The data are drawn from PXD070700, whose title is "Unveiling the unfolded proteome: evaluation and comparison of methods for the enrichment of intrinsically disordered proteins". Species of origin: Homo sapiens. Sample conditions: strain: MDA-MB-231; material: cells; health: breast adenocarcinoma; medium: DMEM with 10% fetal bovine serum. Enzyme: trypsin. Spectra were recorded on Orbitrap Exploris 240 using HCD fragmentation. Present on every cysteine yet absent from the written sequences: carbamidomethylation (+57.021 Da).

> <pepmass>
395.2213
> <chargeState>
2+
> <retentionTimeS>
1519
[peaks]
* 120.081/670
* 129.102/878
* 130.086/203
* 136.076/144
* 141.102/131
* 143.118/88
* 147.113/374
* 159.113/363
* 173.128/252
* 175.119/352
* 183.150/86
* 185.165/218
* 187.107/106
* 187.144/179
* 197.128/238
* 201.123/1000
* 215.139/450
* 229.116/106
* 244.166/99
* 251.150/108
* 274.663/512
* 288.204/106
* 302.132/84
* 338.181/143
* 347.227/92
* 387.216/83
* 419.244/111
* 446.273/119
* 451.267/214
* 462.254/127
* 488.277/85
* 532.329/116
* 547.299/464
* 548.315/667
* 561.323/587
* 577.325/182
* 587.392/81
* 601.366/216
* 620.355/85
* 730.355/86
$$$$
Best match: DIVDSIK [70%]
Measured neutral mass: 788.428 Da
What each peak is: 147.113 [y1], 347.227 [y3], 462.254 [y4], 561.323 [y5], 229.116 [b2], 129.102 [y1-H2O], 130.086 [y1-NH3], 201.123 [a2], 302.132 [int VDS]